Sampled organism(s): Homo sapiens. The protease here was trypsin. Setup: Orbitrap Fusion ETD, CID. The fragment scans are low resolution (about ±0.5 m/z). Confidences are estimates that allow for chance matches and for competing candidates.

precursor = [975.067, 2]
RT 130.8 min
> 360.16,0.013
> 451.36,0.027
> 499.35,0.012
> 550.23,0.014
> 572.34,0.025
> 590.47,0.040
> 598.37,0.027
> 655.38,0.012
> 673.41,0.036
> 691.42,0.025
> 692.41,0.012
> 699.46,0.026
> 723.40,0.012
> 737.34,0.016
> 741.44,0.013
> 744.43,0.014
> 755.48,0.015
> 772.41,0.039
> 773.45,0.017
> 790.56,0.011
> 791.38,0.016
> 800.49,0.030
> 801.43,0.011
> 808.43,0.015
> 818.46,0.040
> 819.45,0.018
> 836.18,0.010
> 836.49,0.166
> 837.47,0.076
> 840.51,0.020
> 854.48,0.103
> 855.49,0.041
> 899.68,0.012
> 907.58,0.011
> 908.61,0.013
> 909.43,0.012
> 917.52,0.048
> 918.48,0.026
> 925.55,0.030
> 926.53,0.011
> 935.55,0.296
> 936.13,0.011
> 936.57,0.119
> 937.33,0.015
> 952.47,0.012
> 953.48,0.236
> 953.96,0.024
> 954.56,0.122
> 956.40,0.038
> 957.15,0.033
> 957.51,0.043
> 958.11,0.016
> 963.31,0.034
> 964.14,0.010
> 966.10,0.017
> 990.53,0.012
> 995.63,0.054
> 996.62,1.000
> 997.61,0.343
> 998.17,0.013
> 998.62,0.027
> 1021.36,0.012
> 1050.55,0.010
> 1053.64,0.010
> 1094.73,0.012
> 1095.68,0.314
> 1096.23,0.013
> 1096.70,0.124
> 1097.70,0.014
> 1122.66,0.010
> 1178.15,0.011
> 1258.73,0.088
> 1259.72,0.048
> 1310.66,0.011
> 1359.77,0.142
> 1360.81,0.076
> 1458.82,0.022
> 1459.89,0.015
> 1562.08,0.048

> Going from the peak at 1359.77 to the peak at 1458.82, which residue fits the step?
The separation is 99.05, consistent with valine (V) at residue mass 99.07.

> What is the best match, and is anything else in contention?
LYTLVTYVPVTTFK[+304.2054]
Reliability: 0.99

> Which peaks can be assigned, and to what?
- y1, 451.36
- y2, 598.37
- y3, 699.46
- y4, 800.49
- y6, 996.62
- y7, 1095.68
- y8, 1258.73
- y9, 1359.77
- y10, 1458.82
- b5, 590.47
- b6, 691.42
- b7, 854.48
- b8, 953.48
- b5-H2O, 572.34
- b6-H2O, 673.41
- b7-H2O, 836.49
- b8-H2O, 935.55
- a8, 925.55
- b6 isotope, 692.41
- y4 isotope, 801.43
- b7-H2O isotope, 837.47
- b7 isotope, 855.49
- y6 isotope, 997.61
- y8 isotope, 1259.72
- y9 isotope, 1360.81
- y10 isotope, 1459.89